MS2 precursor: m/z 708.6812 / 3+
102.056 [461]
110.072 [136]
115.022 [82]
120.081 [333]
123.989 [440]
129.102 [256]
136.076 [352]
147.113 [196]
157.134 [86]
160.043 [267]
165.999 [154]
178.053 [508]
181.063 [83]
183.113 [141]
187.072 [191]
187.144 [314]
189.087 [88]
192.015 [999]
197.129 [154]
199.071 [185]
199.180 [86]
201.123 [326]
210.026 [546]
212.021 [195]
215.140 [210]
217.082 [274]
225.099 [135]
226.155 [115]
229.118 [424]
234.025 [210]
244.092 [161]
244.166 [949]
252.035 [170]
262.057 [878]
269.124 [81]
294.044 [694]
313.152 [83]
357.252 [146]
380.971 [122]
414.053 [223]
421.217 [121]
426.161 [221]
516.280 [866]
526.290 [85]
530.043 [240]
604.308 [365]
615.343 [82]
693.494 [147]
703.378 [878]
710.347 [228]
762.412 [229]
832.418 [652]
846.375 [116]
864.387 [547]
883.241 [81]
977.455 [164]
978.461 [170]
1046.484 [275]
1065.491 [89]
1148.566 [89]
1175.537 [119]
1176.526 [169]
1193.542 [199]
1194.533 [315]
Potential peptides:
1. (-17.03)-QAGGEISHTISEVEVSC(+57.02)LPK, 99%
Molecular formula: C90H146N24O33S | Calculated monoisotopic mass: 2123.0205 Da | Precursor error: +0.6 ppm | Matched intensity: 35% | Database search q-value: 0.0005 | Observed mass: 2123.022 Da | Order not shown by the fragments: Q1-E5, I6-T9, S11-E12, S16-C17
Ion assignments: {"y1": 147.113, "y2": 244.166, "y3": 357.252, "y5": 604.308, "y6": 703.378, "y7": 832.418, "b5": 426.161, "b9": 864.387, "b10": 977.455, "b12": 1193.542, "y1-H2O": 129.102, "y2-H2O": 226.155, "b9-H2O": 846.375, "b11-H2O": 1046.484, "b12-H2O": 1175.537, "b12-NH3": 1176.526, "internal GGE": 244.092, "E immonium": 102.056, "H immonium": 110.072, "b10 13C": 978.461}

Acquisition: The protease used was trypsin. For these measurements the instrument was Orbitrap Fusion. The peak lists were processed by MaxQuant, which moves fragments of known charge to their 1+ m/z.